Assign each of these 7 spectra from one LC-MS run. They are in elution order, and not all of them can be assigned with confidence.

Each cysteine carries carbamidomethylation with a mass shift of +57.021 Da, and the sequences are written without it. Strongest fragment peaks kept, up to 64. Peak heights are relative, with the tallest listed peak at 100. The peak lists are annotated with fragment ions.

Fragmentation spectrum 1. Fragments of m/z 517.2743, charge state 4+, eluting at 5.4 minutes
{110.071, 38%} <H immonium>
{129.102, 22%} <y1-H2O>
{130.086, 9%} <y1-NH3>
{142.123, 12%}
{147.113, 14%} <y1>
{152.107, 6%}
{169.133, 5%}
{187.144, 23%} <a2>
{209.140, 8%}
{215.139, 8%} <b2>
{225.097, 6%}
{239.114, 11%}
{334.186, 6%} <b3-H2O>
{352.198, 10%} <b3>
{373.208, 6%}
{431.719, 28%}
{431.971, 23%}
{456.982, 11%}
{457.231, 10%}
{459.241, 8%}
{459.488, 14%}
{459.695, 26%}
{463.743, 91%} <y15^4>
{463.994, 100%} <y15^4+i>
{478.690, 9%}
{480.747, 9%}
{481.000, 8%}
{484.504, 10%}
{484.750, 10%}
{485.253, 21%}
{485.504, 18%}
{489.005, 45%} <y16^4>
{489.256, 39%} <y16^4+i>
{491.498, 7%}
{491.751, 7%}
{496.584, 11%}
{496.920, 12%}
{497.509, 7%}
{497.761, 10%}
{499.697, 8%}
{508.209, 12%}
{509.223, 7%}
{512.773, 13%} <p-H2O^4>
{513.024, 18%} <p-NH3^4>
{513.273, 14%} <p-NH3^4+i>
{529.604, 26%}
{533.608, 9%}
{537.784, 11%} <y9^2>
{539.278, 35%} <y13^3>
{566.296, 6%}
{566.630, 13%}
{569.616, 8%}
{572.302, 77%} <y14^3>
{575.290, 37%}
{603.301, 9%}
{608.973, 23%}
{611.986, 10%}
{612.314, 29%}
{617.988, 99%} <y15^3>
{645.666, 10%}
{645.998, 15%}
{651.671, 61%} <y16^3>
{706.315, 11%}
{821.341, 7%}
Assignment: LTHVQRQEAAQSRREEK
Assignment confidence: fairly confident
Other possibilities: none found
Chemical formula: C84H144N32O29
Matched intensity: 57%
Species: Homo sapiens

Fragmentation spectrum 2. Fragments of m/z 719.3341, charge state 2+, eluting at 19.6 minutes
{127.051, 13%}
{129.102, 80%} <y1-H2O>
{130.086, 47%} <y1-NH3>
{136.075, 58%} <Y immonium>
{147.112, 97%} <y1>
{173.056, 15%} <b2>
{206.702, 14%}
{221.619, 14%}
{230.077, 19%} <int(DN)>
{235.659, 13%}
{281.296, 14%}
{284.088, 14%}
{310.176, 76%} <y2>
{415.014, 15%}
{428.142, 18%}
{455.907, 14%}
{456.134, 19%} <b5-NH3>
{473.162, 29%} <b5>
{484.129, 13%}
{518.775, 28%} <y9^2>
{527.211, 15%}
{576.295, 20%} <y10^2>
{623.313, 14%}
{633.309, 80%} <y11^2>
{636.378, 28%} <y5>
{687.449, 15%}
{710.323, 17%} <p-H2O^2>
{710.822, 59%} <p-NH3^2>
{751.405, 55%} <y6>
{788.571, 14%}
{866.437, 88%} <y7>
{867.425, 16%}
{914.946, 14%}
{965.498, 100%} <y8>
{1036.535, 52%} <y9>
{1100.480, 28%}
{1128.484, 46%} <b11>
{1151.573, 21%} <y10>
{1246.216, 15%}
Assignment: GDNN(deam)AVDDRGLYK
Assignment confidence: fairly confident
Other possibilities: GDN(deam)NAVDDRGLYK (doubtful)
The fragments leave the site open.
Chemical formula: C59H92N18O24
Matched intensity: 79%

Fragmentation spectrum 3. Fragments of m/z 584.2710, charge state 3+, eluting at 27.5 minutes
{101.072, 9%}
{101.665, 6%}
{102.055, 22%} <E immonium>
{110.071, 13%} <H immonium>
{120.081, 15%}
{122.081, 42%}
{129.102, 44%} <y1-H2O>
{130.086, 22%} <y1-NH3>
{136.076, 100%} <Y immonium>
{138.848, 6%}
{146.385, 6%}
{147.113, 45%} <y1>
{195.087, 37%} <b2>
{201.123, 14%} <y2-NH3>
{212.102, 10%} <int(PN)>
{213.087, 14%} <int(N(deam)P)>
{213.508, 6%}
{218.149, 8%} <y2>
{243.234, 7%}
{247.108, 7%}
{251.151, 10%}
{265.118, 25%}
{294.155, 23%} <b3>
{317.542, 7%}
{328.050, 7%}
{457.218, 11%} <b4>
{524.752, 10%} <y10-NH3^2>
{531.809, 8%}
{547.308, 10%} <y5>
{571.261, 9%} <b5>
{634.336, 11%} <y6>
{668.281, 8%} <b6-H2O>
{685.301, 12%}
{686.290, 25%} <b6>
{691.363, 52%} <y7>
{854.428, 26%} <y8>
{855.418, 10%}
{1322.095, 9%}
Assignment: GHVYNN(deam)PNYGSSELAK
Assignment confidence: leaning
Other possibilities: GHVYNNPN(deam)YGSSELAK (doubtful); GHVYN(deam)NPNYGSSELAK (doubtful)
The fragments leave the site open.
Species: Homo sapiens

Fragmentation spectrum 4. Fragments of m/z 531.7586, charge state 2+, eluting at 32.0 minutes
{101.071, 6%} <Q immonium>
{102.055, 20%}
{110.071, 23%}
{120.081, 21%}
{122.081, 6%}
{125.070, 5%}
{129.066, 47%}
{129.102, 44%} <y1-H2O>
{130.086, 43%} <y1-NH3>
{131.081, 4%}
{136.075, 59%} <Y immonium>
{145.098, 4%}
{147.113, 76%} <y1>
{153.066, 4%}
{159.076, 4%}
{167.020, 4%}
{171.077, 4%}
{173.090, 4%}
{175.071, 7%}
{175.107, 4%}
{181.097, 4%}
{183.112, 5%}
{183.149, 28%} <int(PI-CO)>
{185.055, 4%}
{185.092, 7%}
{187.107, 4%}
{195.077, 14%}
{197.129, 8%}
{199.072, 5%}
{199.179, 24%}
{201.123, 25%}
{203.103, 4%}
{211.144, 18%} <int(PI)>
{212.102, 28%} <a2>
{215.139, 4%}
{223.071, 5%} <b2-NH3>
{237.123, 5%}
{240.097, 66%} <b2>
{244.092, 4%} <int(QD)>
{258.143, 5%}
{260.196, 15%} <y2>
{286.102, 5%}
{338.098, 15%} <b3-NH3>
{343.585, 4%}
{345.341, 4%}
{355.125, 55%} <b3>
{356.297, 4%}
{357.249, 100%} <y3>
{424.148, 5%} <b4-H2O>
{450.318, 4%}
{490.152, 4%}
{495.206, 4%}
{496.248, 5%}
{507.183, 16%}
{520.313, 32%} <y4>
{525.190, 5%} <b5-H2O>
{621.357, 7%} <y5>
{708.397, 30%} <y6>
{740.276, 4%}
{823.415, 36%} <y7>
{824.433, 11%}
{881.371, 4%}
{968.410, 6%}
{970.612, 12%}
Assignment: (pyro)-QQDSTYPIK
Assignment confidence: confident
Other possibilities: none found
Chemical formula: C47H71N11O17
Matched intensity: 65%
Species: Homo sapiens

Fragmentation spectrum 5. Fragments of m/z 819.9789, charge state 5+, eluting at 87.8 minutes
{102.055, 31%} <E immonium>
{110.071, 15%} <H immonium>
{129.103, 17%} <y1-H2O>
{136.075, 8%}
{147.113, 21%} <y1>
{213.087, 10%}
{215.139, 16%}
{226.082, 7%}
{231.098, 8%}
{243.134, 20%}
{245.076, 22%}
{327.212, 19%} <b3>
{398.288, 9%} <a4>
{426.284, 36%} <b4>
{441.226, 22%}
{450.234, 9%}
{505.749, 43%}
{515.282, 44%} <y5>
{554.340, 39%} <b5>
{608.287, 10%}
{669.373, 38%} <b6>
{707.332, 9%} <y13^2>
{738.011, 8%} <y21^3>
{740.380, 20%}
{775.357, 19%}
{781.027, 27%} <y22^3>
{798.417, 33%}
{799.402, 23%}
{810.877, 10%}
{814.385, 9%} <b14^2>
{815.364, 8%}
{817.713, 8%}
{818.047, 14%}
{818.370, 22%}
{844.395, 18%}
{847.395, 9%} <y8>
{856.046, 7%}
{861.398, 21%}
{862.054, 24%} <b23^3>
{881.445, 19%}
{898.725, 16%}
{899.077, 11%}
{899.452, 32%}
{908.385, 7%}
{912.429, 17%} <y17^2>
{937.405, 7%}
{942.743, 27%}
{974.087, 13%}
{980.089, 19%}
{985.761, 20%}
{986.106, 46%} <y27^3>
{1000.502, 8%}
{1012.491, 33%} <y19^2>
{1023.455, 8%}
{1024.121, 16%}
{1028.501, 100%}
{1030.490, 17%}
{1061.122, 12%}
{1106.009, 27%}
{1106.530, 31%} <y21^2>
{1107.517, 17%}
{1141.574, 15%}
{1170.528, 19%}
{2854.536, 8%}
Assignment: RGLVQDKTELEDENQEGMTVHSSVHSN(deam)NLNSMPAAEK
Assignment confidence: doubtful
Other possibilities: RGLVQDKTELEDENQEGMTVHSSVHSNN(deam)LNSMPAAEK (doubtful); RGLVQDKTELEDENQEGMTVHSSVHSNNLNSMPAAEK at M+1 (doubtful); RGLVQDKTELEDENQ(deam)EGMTVHSSVHSNNLNSMPAAEK (doubtful)
Species: Homo sapiens

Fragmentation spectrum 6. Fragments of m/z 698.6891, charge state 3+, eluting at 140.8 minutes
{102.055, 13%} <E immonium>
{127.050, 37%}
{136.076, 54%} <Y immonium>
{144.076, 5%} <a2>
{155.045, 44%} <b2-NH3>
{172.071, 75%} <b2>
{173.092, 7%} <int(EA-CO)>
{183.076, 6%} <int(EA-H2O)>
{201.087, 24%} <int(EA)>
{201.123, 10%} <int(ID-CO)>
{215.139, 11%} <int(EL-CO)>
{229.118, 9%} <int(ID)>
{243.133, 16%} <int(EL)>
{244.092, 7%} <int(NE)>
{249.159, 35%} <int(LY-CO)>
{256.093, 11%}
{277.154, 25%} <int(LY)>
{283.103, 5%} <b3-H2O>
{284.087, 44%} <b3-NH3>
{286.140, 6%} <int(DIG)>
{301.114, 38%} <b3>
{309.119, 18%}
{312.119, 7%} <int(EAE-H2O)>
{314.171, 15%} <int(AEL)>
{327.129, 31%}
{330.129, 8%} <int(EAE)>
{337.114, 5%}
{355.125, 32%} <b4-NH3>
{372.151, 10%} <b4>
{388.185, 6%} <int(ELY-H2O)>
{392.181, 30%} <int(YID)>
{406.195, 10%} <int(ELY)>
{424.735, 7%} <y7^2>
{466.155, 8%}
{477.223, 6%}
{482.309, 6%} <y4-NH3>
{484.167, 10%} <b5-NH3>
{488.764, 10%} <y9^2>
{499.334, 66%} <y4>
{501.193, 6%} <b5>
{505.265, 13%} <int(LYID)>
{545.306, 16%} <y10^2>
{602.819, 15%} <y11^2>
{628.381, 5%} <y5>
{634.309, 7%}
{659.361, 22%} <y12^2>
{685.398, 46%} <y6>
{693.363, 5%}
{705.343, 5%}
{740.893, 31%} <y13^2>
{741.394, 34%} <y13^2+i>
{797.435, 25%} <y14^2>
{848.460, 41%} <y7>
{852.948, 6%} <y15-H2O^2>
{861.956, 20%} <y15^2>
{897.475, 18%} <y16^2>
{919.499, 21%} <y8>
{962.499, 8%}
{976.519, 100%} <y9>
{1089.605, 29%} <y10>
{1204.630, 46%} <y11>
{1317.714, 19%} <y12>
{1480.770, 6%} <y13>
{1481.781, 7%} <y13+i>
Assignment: GNEAELYIDIGAYGEPRVK
Assignment confidence: confident
Other possibilities: none found
Chemical formula: C93H144N24O31
Matched intensity: 89%
Species: Homo sapiens

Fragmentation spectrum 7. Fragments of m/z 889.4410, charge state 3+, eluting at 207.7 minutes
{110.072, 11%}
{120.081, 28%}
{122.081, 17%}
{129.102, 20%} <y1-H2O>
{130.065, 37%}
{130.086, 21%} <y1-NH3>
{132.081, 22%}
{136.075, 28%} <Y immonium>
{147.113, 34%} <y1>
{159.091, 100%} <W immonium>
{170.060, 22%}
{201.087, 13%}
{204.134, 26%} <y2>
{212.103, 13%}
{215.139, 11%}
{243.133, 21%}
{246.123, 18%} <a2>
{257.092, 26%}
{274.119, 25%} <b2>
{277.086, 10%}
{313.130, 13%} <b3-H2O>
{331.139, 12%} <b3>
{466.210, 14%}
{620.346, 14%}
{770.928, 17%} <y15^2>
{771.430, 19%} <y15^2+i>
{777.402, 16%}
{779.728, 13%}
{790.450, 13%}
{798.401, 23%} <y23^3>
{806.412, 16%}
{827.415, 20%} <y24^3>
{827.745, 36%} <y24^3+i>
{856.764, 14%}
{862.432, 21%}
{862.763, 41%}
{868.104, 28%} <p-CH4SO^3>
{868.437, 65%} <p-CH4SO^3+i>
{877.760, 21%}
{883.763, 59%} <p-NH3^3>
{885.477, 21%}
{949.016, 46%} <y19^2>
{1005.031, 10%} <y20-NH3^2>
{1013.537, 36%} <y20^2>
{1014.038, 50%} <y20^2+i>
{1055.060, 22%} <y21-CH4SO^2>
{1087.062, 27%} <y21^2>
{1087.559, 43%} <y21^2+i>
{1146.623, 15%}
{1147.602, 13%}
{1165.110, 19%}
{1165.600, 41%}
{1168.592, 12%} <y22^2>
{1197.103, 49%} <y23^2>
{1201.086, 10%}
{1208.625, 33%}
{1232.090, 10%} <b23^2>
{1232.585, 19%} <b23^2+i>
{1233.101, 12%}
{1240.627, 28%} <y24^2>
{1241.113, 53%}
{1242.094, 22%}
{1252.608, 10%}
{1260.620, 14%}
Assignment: WSGYM(ox)EGAVEAGERAAREVLNGLGK
Assignment confidence: fairly confident
Other possibilities: none found
Chemical formula: C114H180N34O38S
Matched intensity: 58%
Species: Homo sapiens

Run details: The material is from Homo sapiens. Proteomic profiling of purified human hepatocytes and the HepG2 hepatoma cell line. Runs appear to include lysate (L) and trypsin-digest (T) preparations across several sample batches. The sample: method: Q Exactive, LC-MS/MS. Digest: trypsin. Fragmentation mode: HCD.